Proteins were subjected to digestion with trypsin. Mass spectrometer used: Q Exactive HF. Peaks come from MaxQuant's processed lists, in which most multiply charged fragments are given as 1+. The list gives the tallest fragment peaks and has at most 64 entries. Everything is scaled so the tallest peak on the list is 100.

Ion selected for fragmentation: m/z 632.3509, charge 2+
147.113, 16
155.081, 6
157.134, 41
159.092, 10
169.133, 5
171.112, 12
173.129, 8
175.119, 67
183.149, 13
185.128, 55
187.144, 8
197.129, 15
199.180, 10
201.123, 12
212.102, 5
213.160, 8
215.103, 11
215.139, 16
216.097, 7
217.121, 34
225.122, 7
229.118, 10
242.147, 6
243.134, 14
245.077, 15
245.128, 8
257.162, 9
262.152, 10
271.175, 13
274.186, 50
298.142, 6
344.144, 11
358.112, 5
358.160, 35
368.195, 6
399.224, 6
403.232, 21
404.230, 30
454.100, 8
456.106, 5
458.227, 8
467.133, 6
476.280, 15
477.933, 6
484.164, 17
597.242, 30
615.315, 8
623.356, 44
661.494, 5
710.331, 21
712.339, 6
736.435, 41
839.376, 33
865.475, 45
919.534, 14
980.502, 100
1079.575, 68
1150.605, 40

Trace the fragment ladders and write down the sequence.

Neutral mass 1262.687 Da (precursor m/z 632.3509, 2+).

y series, C-terminal residue first, counted from water plus a proton (19.018):
y1 175.119: +156.101 = R
y(n) 476.280: +301.161 = an open gap
y(n) 623.356: +147.076 = F
y(n) 736.435: +113.079 = L/I
y(n) 865.475: +129.040 = E
y(n) 980.502: +115.027 = D
y(n) 1079.575: +99.073 = V
y(n) 1150.605: +71.030 = A
Remainder from the last y ion to MH+: 113.09 = L/I

Starting from a proton (1.007), the b series reads from the N-terminus:
b2 185.128: +184.121 = a gap, perhaps A + L/I
b4 399.224: +214.096 = a gap, perhaps D + V

From these steps alone: LAVDELF[gap 301.161]R. Mass does not tell L from I, so L stands for either.

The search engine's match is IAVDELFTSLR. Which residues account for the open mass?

- TSL: calculated 301.164, observed 301.161
Its calculated mass is 1262.687 Da, and the precursor gives 1262.687.

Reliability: 99%
Peak assignments: 175.12 = y1 | 476.28 = y4 | 623.36 = y5 | 736.44 = y6 | 865.48 = y7 | 980.50 = y8 | 1079.58 = y9 | 1150.61 = y10 | 185.13 = b2 | 399.22 = b4 | 271.18 = y2-NH3 | 157.13 = a2 | 171.11 = internal AV | 173.13 = internal SL-CO | 201.12 = internal SL | 215.10 = internal VD | 215.14 = internal EL-CO | 225.12 = internal EL-H2O | 243.13 = internal EL | 245.08 = internal DE | 344.14 = internal VDE | 358.16 = internal DEL